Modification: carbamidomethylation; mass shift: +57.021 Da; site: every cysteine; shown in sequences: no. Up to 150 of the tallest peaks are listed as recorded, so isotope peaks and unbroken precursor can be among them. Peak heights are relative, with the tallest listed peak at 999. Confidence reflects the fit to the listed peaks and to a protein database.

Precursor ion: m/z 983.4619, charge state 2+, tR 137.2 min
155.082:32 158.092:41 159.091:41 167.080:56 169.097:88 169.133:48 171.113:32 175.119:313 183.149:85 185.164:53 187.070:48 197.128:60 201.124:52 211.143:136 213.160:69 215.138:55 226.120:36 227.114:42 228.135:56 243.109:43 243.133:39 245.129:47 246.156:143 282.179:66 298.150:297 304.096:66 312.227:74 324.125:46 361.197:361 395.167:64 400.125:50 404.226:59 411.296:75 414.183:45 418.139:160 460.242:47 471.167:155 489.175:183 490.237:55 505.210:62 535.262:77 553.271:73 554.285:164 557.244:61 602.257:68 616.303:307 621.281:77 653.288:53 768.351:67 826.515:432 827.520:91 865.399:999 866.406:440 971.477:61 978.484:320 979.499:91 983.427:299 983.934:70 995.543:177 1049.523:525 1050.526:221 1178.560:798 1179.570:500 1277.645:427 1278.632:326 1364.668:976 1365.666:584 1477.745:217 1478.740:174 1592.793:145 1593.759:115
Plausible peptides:
1. AGGGMDLSVEALPFMEWR [99%]
Molecular formula: C87H132N22O26S2; Monoisotopic mass: 1964.9125 Da; Matched intensity: 66%; Species: Ruegeria pomeroyi; Neutral mass: 1964.909 Da
Annotated peaks: 175.119 -> y1, 361.197 -> y2, 490.237 -> y3, 621.281 -> y4, 768.351 -> y5, 865.399 -> y6, 978.484 -> y7, 1049.523 -> y8, 1178.560 -> y9, 1277.645 -> y10, 1364.668 -> y11, 1477.745 -> y12, 1592.793 -> y13, 243.109 -> b4, 489.175 -> b6, 602.257 -> b7, 471.167 -> b6-H2O, 158.092 -> a3, 183.149 -> LP-CO internal, 201.124 -> LS internal, 211.143 -> LP internal, 245.129 -> PF internal, 282.179 -> ALP internal, 304.096 -> GMD internal, 505.210 -> PFME internal, 159.091 -> imm(W), 866.406 -> y6 iso1, 1050.526 -> y8 iso1, 1179.570 -> y9 iso1, 1365.666 -> y11 iso1, 1478.740 -> y12 iso1

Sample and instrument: Species listed for the study: Alteromonas macleodii and Ruegeria pomeroyi DSS-3. Conditions of this sample: strain: DSS-3; material: cells; medium: acetate. The protein sample was treated with trypsin for digestion. The peptides were measured on Orbitrap Fusion.